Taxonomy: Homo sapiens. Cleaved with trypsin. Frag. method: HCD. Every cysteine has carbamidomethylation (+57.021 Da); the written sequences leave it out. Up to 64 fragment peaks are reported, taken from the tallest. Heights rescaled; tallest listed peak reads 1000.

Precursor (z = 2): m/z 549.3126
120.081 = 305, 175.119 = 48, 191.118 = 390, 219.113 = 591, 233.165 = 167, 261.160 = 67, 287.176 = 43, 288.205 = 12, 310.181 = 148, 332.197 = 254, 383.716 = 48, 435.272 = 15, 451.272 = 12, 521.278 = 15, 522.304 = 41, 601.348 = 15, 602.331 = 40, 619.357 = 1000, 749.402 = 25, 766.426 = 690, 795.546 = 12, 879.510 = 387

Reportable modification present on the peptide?
No modifications to list.

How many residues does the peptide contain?
The peptide has 9 residues.

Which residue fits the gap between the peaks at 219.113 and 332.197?
The gap is 113.084, which matches leucine or isoleucine (L/I), residue mass 113.084.

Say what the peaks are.
y1 +R 175.119
y2 +L 288.205
y3 +F 435.272
y4 +S 522.304
y5 +P 619.357
y5(2+) 310.181
y6 +F 766.426
y6(2+) 383.716
y7 +I 879.510
b2 +AF 219.113
b3 +I 332.197
y5-H2O 601.348
y5-NH3 602.331
y6-NH3 749.402
a2 191.118
internal FI-CO 233.165
internal FI 261.160
immonium F 120.081

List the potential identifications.
AFIFPSFLR
Confidence: 0.99

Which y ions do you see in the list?
y1, y2, y3, y4, y5, y6 and y7.

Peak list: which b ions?
b2 and b3.

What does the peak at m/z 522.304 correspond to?
It is y4 at m/z 522.304: the last 4 residues (SFLR), charge 1+.

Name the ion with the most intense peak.
The ion observed at m/z 619.357 is y5. It represents the last 5 residues (PSFLR), charge 1+.